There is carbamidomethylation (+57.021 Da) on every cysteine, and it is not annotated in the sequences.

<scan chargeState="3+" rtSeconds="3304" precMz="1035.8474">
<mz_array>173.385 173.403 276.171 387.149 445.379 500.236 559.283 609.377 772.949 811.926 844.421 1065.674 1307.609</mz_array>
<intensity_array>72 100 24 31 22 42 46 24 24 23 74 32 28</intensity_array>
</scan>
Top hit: ADEAIPYEVVGVEAVGSLVESFGDLPADTR (about even, 60%); alternatively anything else (about even, 40%)
Peak identities:
y8: 844.421
y5: 559.283
b5: 500.236
b4: 387.149
y2: 276.171

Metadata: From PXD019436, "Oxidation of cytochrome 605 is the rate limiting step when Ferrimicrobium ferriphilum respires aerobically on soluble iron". This one is from Ferrimicrobium acidiphilum DSM 19497. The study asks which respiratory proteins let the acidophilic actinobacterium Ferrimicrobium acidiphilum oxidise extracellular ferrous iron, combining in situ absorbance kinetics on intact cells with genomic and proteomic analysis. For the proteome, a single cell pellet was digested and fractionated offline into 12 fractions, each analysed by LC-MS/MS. Conditions of this sample: run type: fraction series; strain: DSM 19497; material: cells; fraction: basic reverse phase fraction 11. Proteins were digested with trypsin. Mass spectrometer Orbitrap Fusion, fragmentation HCD.